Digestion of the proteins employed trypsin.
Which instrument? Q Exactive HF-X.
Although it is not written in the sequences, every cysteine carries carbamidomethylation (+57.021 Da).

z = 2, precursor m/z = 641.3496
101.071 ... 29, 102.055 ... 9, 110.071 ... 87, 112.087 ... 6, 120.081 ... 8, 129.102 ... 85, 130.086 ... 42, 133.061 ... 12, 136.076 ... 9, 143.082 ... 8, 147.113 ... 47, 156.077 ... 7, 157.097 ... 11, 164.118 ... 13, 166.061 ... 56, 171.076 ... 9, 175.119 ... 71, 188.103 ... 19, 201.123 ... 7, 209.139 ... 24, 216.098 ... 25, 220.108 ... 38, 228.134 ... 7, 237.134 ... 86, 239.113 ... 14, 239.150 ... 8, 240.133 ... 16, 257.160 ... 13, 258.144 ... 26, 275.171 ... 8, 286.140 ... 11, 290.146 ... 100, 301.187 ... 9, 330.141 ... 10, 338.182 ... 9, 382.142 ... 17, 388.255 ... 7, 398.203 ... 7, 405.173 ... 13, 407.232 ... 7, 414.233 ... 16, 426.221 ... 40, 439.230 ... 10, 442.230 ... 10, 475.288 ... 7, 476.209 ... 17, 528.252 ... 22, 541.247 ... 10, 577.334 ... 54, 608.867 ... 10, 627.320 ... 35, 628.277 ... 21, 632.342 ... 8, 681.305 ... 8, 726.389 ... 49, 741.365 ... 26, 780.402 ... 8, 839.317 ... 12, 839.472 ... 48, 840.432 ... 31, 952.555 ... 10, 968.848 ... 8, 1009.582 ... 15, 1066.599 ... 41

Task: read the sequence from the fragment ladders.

Charge 2+ and m/z 641.3496 put the neutral mass of the precursor at 1280.685 Da.

y ions in order from the C-terminus, measured from water plus a proton (19.018):
y1 175.119: +156.101 = R
y2 290.146: +115.027 = D
y4 528.252: +238.106 = perhaps H + T (order unknown)
y5 627.320: +99.068 = V
y6 726.389: +99.069 = V
y7 839.472: +113.083 = L/I
y8 952.555: +113.083 = L/I
y9 1009.582: +57.027 = G
y10 1066.599: +57.017 = G
MH+ - last y ion: 215.09 = perhaps N + T, or Q + S (order unknown)

Here is the b series, read from the N-terminus and starting from a proton (1.007):
b2 216.098: +215.091 = perhaps N + T, or Q + S (order unknown)
b(n) 330.141: +114.043 = a mass that would fit N, or G + G

These singly charged ions give only part of the sequence: [215.091]GGLLVV[238.106]DR. I and L are not distinguished.

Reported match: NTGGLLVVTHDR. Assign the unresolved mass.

215.091: NT, 215.091 by calculation
238.106: TH, 238.107 by calculation
Peptide mass: 1280.684 Da (calculated).

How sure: 99%
Marked peaks: y1 at 175.12 | y2 at 290.15 | y4 at 528.25 | y5 at 627.32 | y6 at 726.39 | y7 at 839.47 | y8 at 952.56 | y9 at 1009.58 | y10 at 1066.60 | b2 at 216.10 | b4 at 330.14 | a2 at 188.10 | precursor-H2O 2+ at 632.34 | internal-GGL at 228.13 | internal-VTH at 338.18 | imm(H) at 110.07 | imm(R-NH3) at 112.09